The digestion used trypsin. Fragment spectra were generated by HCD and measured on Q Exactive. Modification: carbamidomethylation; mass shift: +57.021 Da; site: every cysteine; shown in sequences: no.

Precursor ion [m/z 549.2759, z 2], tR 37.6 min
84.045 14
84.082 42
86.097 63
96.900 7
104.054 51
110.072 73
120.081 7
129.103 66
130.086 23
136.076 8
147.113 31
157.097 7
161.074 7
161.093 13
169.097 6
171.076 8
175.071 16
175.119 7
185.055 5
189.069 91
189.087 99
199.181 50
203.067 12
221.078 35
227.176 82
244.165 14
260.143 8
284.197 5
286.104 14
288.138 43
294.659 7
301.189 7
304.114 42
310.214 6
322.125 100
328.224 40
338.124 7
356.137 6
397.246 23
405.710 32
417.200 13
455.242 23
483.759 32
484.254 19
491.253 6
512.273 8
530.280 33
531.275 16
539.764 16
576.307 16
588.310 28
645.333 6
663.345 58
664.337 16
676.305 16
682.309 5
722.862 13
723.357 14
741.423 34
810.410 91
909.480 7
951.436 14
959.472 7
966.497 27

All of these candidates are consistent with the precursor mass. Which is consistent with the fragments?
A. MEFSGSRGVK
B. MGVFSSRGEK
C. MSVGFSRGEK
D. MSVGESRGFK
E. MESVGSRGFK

B
Matches (b and y ions) = 4 for A, 12 for B, 5 for C, 4 for D and 4 for E.

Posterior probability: 99%
Fragment ions:
* 147.113 = y1
* 576.307 = y5
* 663.345 = y6
* 810.410 = y7
* 405.710 = y7(2+)
* 909.480 = y8
* 455.242 = y8(2+)
* 966.497 = y9
* 483.759 = y9(2+)
* 189.069 = b2
* 288.138 = b3
* 951.436 = b9
* 129.103 = y1-H2O
* 130.086 = y1-NH3
* 645.333 = y6-H2O
* 417.200 = b4-H2O
* 161.074 = a2
* 260.143 = a3
* 84.045 = imm. E-H2O
* 84.082 = imm. K-NH3
* 104.054 = imm. M
* 120.081 = imm. F